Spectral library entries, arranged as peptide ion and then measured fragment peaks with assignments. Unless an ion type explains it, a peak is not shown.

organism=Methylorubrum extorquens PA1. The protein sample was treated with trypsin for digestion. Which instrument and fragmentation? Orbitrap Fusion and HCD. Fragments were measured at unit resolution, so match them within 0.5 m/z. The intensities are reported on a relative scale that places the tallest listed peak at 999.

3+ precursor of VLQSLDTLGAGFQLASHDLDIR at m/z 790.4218
[175.12]=78 [y1]
[185.24]=256 [a2]
[213.16]=320 [b2]
[288.20]=999 [y2]
[341.31]=159 [b3]
[403.40]=82 [y3]
[410.27]=93 [b4-H2O]
[584.47]=75 [y10 2+]
[631.50]=116 [y5]
[750.79]=704 [y14 2+]
[768.49]=100 [y6]
[807.35]=235 [y15 2+]
[855.57]=120 [y7]
[857.70]=181 [y16 2+]
[915.23]=391 [y17 2+]
[926.71]=287 [y8]
[1079.42]=157 [y20 2+]
Estimated probability: 0.99

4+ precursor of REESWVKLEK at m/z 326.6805
[129.17]=999 [a1 or y1-H2O]
[147.15]=307 [y1]
[159.08]=960 [imm. W]
[258.16]=554 [a2]
[276.14]=146 [y2]
[286.07]=648 [b2]
[308.88]=303 [y5 2+]
[389.21]=387 [y3]
[415.17]=405 [b3]
[416.12]=90 [b3 13C]
[499.35]=112 [y4-H2O]
[502.22]=106 [b4]
[517.36]=215 [y4]
Estimated probability: 0.99

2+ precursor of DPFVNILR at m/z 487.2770
[120.17]=623 [imm. F]
[175.09]=251 [y1]
[185.15]=523 [a2]
[195.17]=42 [b2-H2O]
[213.07]=341 [b2]
[271.16]=61 [y2-NH3]
[288.25]=139 [y2]
[342.06]=108 [b3-H2O]
[360.10]=391 [b3]
[361.06]=104 [b3 13C]
[401.25]=135 [y3]
[402.27]=44 [y3 13C]
[429.85]=281 [y7 2+]
[498.34]=93 [y4-NH3]
[515.33]=969 [y4]
[516.32]=209 [y4 13C]
[614.47]=999 [y5]
[615.41]=212 [y5 13C]
[761.55]=622 [y6]
[762.61]=168 [y6 13C]
Estimated probability: 0.99

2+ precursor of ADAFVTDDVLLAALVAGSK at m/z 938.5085
[120.06]=284 [imm. F]
[258.07]=999 [b3]
[291.17]=231 [y3]
[362.38]=354 [y4]
[377.18]=559 [a4]
[405.11]=591 [b4]
[461.30]=251 [y5]
[645.57]=256 [y7]
[702.40]=178 [b7-H2O]
[716.62]=276 [y8]
[817.46]=256 [b8-H2O]
[829.64]=625 [y9]
[830.62]=159 [y9 13C]
[934.54]=211 [b9]
[942.67]=381 [y10]
[1041.56]=361 [y11]
[1156.74]=273 [y12]
[1271.74]=311 [y13]
[1372.82]=347 [y14]
[1471.97]=251 [y15]
Estimated probability: 0.99